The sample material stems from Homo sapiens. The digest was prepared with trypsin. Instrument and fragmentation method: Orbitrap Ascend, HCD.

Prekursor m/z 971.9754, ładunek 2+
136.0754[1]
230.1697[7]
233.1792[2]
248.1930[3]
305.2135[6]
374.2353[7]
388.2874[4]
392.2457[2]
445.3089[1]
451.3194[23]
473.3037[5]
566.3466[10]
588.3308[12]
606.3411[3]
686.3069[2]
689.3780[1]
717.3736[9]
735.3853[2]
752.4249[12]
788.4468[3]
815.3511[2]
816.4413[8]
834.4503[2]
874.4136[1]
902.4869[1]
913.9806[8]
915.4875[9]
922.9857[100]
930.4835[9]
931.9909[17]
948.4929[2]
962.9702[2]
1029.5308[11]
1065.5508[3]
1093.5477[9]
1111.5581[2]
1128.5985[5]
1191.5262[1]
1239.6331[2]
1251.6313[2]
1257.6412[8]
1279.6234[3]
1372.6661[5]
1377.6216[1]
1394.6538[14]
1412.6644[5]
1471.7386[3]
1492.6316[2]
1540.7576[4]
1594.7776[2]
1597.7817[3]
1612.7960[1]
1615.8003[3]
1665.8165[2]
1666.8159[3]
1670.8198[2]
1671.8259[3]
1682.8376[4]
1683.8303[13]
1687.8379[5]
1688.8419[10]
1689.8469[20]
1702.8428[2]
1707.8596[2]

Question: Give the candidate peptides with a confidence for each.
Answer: {"(tmtpro)-S(ph)VDEVNYWDK(tmtpro)": 0.99}

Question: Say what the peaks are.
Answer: {"Y immonium": 136.0754, "tag ion": 305.2135, "y1": 451.3194, "b2-H3PO4": 473.3037, "y2": 566.3466, "b3-H3PO4": 588.3308, "b3": 686.3069, "b4-H3PO4": 717.3736, "y3": 752.4249, "b4": 815.3511, "b5-H3PO4": 816.4413, "y4": 915.4875, "parent-H3PO4++": 922.9857, "b6-H3PO4": 930.4835, "parent-H2O++": 962.9702, "y5": 1029.5308, "b7-H3PO4": 1093.5477, "y6": 1128.5985, "b7": 1191.5262, "y7-H2O": 1239.6331, "y7": 1257.6412, "b8-H3PO4": 1279.6234, "y8": 1372.6661, "b9-H3PO4": 1394.6538, "y9": 1471.7386, "b9": 1492.6316}

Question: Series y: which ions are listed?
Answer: y1, y2, y3, y4, y5, y6, y7, y8 and y9.

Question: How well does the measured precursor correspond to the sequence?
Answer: The m/z should be 971.9758 in theory, so the error is -0.4 ppm.